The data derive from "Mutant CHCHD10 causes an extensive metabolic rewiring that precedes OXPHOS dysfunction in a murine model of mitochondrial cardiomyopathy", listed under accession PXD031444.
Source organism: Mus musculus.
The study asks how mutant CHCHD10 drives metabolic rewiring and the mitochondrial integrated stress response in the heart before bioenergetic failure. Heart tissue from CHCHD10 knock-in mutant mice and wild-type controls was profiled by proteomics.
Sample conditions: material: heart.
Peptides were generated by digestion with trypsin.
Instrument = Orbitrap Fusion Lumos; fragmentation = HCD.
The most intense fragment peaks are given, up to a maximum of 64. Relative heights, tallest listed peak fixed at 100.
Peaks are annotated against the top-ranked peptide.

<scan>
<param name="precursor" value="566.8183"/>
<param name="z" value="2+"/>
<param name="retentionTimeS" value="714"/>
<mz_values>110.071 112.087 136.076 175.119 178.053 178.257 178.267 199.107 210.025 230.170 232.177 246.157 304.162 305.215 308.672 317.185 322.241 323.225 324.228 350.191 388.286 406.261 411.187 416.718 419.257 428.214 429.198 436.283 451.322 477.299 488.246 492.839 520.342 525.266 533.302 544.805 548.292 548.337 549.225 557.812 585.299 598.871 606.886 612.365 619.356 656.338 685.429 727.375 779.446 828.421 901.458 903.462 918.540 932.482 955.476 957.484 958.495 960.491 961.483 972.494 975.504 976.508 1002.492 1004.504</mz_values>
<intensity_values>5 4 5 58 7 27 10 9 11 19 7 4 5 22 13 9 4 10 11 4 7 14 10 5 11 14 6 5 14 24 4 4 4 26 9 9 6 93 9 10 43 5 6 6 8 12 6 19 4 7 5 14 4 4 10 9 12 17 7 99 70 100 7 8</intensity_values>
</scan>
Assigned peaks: 175.119 [y1], 304.162 [y2], 488.246 [y4], 585.299 [y5], 656.338 [y6], 727.375 [y7], 406.261 [b1], 477.299 [b2], 548.337 [b3], 520.342 [a3], 557.812 [parent-H2O^2+], 411.187 [internal-PPSE], 112.087 [R-NH3 immonium], 305.215 [whole tag]
Interpretation: (+304.21)-TAAPPSER
Probability correct: 98%
PTMs: a TMTpro tag on the N-terminus | Elemental formula: C42[13C]7H82N12[15N]2O16 | Monoisotopic mass: 1131.6209 Da | Precursor error: +1.0 ppm | Share of listed intensity explained: 32% | Precursor neutral mass: 1131.622 Da | Stretches of unproven order: P5-S6